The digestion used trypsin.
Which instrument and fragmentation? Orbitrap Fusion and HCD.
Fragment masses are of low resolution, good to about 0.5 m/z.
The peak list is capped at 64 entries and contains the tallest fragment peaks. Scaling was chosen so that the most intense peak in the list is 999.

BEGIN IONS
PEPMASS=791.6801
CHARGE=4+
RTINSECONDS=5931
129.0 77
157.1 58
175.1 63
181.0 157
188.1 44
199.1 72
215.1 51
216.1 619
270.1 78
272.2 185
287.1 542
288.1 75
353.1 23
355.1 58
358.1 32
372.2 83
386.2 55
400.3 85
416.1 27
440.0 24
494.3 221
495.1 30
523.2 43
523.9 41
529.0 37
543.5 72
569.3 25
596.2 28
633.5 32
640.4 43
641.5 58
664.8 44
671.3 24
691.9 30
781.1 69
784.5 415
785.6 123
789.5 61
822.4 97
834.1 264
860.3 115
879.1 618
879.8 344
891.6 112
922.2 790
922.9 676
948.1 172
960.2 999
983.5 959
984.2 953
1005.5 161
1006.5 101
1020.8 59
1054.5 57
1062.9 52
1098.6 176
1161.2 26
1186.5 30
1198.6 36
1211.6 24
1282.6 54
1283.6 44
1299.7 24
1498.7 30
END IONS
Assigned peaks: 175.1 = y1, 543.5 = y4, 272.2 = y4 2+, 386.2 = y6 2+, 494.3 = y8 2+, 784.5 = y14 2+, 834.1 = y15 2+, 891.6 = y16 2+, 948.1 = y17 2+, 1005.5 = y18 2+, 1098.6 = y20 2+, 822.4 = y22 3+, 860.3 = y23 3+, 879.1 = y24 3+, 922.2 = y25 3+, 960.2 = y26 3+, 983.5 = y27 3+, 216.1 = b2, 287.1 = b3, 400.3 = b4, 691.9 = b13 2+, 157.1 = y1-H2O, 640.4 = y5-H2O, 1198.6 = y10-NH3, 199.1 = b2-NH3, 270.1 = b3-NH3, 569.3 = b6-NH3, 188.1 = a2, 372.2 = a4
Likeliest peptide: SQAIEGLVK[Carbamyl]ANDIDVPAALIDSEIDVLRR (moderate, 65%); other (very weak, 35%)
Observed mass: 3162.691 Da